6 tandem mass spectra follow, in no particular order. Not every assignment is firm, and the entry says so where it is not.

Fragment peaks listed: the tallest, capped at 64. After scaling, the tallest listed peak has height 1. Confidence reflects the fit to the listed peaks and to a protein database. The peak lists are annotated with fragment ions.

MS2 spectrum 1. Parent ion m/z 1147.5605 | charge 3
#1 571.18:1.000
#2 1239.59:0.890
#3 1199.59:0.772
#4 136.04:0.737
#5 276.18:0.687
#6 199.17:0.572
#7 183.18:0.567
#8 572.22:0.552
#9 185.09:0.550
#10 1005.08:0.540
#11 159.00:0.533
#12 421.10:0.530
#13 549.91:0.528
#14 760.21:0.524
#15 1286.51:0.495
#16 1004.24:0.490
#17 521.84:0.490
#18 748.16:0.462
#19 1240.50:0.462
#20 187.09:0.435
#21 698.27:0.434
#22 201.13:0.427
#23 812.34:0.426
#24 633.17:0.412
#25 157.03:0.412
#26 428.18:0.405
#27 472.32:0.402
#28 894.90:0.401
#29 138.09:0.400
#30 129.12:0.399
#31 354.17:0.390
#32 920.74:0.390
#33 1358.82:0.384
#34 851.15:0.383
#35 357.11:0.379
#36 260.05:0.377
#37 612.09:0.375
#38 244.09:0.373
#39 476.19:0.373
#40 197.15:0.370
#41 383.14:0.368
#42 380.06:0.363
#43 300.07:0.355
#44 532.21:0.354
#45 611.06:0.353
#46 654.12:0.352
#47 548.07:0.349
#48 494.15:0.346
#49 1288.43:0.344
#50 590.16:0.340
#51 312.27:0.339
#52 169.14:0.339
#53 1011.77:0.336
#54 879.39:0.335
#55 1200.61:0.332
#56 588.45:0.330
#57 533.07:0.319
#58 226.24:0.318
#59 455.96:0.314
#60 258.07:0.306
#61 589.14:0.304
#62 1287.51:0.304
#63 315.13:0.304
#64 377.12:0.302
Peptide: no peptide assigned

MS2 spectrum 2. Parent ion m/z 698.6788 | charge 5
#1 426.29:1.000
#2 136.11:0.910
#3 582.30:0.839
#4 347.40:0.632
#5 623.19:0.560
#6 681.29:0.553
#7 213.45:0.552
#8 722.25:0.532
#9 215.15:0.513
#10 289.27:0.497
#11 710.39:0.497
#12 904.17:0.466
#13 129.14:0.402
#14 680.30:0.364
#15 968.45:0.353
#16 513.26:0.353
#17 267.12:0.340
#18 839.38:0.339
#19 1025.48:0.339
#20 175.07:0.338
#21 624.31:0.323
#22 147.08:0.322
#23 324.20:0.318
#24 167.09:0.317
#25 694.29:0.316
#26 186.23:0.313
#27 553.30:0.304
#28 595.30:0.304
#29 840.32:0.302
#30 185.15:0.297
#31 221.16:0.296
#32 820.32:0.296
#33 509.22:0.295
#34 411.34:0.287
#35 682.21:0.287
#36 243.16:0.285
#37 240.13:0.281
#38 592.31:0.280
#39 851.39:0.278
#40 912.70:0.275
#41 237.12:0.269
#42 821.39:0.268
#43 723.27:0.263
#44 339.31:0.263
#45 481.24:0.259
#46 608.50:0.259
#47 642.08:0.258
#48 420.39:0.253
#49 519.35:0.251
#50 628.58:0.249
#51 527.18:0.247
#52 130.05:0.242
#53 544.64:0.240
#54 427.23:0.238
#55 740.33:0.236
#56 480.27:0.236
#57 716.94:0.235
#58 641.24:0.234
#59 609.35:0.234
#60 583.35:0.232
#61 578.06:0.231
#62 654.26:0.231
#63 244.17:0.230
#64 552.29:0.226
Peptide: unidentified

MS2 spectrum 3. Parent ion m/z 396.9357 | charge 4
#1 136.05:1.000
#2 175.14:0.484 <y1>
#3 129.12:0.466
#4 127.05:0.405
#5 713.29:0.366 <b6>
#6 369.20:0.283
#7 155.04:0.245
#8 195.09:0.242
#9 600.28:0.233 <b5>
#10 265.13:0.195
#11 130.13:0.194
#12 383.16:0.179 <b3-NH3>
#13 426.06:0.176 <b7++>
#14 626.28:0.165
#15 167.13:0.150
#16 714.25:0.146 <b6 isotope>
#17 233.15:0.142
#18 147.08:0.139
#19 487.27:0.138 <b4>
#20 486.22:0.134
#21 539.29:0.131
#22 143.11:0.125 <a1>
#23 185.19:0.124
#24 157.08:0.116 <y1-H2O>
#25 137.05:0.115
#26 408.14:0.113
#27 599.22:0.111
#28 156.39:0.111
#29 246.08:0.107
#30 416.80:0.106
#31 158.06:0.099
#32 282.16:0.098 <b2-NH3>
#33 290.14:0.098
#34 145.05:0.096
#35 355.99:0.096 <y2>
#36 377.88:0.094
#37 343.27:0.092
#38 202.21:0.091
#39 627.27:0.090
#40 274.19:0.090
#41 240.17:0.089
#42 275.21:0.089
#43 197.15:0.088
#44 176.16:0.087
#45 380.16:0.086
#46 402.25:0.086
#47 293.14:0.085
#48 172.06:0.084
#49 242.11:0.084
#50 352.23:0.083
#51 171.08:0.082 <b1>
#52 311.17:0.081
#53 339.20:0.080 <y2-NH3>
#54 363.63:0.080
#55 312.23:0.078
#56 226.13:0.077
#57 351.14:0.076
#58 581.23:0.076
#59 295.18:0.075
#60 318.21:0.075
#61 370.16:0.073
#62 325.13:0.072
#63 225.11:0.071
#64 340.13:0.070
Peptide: [Acetyl]-KKTSLLHPDS[Phospho]T[Phospho]R
Confidence: 95%
Alternatives: none

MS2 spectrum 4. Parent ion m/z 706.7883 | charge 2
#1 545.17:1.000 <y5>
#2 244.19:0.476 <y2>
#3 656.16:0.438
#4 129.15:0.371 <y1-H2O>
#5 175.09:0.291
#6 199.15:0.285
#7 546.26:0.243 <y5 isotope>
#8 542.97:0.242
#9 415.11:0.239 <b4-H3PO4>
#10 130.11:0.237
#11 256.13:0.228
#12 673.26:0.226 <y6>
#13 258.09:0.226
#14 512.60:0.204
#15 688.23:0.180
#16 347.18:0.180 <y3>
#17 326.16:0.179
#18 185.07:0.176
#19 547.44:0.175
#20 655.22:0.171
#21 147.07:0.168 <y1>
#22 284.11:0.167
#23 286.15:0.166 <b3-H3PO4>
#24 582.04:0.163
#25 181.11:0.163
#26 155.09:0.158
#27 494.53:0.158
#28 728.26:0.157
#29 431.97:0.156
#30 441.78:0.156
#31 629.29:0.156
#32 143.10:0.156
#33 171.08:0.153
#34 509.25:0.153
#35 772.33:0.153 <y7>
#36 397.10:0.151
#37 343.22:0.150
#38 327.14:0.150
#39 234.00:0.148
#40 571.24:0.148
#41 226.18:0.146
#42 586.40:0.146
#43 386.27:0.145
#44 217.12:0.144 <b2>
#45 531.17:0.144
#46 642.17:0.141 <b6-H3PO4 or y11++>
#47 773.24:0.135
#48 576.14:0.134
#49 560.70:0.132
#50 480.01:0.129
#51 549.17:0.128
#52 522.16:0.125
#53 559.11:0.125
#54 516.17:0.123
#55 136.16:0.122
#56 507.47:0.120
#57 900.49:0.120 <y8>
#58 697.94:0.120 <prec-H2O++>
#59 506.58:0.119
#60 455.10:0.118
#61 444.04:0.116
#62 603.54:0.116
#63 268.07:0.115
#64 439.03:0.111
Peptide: ESS[Phospho]EQVQPTCPK
Confidence: 85%
Alternatives: ES[Phospho]SEQVQPTCPK (15%)
Too few site-determining ions to place the modification firmly.

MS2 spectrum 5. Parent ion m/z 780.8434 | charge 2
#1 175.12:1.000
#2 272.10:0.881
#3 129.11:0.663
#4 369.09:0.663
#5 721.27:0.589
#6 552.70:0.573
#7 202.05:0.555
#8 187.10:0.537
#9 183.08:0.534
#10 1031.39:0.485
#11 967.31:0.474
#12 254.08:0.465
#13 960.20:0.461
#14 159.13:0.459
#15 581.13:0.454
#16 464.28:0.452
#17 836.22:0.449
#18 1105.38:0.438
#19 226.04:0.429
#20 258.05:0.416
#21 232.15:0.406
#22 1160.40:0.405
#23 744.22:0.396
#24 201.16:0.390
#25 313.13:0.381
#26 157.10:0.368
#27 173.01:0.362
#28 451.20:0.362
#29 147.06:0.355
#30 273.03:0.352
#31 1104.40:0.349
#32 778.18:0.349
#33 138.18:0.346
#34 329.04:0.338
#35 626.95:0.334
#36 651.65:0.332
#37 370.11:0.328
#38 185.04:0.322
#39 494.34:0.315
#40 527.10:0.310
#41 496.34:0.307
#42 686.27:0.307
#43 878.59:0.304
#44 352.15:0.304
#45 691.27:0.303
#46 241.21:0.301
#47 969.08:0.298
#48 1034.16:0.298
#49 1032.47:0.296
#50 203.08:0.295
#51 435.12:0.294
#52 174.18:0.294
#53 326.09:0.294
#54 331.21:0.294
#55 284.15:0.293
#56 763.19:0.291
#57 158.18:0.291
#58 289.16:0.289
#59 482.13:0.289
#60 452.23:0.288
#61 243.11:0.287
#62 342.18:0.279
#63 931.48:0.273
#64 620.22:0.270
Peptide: no confident match

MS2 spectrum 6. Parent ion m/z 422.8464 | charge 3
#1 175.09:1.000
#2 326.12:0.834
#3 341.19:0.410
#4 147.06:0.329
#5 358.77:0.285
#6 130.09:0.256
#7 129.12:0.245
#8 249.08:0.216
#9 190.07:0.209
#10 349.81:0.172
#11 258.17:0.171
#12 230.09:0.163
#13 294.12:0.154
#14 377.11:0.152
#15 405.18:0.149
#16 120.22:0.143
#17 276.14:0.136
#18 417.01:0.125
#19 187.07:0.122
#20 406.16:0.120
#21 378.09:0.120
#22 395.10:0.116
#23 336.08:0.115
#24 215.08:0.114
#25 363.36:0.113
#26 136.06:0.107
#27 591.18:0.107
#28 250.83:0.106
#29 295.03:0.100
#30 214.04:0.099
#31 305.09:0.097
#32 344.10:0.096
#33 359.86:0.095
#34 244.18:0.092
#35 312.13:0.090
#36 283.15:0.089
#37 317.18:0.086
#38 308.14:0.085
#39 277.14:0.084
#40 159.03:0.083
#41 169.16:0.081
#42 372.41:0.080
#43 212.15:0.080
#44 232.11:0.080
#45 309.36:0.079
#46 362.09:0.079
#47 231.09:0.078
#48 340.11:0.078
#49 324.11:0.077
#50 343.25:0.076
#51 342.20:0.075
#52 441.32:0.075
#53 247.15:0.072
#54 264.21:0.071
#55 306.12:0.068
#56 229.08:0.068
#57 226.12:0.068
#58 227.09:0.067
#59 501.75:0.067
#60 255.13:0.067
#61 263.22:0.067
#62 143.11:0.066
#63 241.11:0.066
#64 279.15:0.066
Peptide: unidentified

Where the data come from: The sample under study is from Mus musculus. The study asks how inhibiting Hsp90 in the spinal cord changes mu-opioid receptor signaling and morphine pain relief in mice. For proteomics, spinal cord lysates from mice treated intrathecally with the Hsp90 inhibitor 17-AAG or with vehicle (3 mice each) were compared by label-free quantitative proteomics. The instrument used was Orbitrap Fusion Lumos. Fragments were measured at unit resolution, so match them within 0.5 m/z.